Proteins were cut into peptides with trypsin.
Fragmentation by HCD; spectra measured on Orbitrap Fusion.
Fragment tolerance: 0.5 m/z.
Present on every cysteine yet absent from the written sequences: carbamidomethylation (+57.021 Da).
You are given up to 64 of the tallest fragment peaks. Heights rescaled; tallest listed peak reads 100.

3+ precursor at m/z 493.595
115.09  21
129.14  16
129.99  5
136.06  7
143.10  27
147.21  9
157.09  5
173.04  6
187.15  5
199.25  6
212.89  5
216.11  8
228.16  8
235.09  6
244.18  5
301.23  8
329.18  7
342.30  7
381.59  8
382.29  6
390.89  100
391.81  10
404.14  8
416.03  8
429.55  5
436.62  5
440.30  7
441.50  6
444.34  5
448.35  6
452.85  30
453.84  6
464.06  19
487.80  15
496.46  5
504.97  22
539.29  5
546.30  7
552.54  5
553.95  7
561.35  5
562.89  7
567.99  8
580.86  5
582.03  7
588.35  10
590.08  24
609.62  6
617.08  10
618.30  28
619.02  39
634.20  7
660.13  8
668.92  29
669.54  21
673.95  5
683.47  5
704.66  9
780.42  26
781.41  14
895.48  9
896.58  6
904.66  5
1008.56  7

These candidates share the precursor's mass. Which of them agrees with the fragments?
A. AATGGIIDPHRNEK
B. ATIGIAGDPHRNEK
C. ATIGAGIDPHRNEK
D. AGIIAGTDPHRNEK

AATGGIIDPHRNEK, listed as A.

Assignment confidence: very strong
Labelled peaks:
115.09: a(2)
129.14: y(1)-H2O
143.10: b(2)
147.21: y(1)
216.11: a(3)
244.18: b(3)
301.23: b(4)
390.89: y(6)++
448.35: y(7)++
487.80: parent-H2O+++
504.97: y(8)++
546.30: y(4)
561.35: y(9)++
590.08: y(10)++
618.30: y(11)++
660.13: y(12)-H2O++
668.92: y(12)++
683.47: y(5)
704.66: y(13)++
780.42: y(6)
781.41: y(6) isotope
895.48: y(7)
896.58: y(7) isotope
1008.56: y(8)